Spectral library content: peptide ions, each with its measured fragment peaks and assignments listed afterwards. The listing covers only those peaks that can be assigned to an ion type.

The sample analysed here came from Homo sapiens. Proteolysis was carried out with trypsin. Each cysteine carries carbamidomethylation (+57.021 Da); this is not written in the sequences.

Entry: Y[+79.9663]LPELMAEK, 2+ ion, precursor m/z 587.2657
287.1581  2 y5-H2O^2+
329.1262  18 a2
340.1884  2 internal-LPE
457.2380  3 y8-NH3^2+
478.2367  1 y4
583.2155  2 b4
591.3182  8 y5
671.3037  4 internal-PELMAE
720.3579  3 y6
799.4033  2 y7-H2O
817.4125  100 y7
Estimated confidence: 0.99

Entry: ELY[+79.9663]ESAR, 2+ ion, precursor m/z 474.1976
246.1606  10 y2
333.1898  34 y3
373.0817  5 internal-Y[+79.9663]E
409.6780  4 y6^2+
410.1838  4 y6^2+ isotope
444.2194  16 y4-H2O
462.2275  44 y4
465.1906  12 precursor-H2O^2+
468.1587  18 b3-H2O
687.2426  11 y5-H2O
688.2344  4 y5-NH3
705.2618  100 y5
818.3505  11 y6
Estimated confidence: 0.99

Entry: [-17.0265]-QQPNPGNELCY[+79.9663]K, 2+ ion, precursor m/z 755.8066
434.1700  8 b4-NH3
451.1947  21 b4
480.2194  5 internal-PNPGN
511.2464  9 internal-PGNEL
530.7104  23 y8^2+
550.1678  2 y3
605.2649  3 b6
627.7439  3 y10-NH3^2+
663.2603  5 y4
830.3373  7 b8-H2O
906.3388  4 y6
963.3659  3 y7
1042.4067  10 y8-H2O
1060.4149  50 y8
1271.5139  100 y10
Estimated confidence: 0.99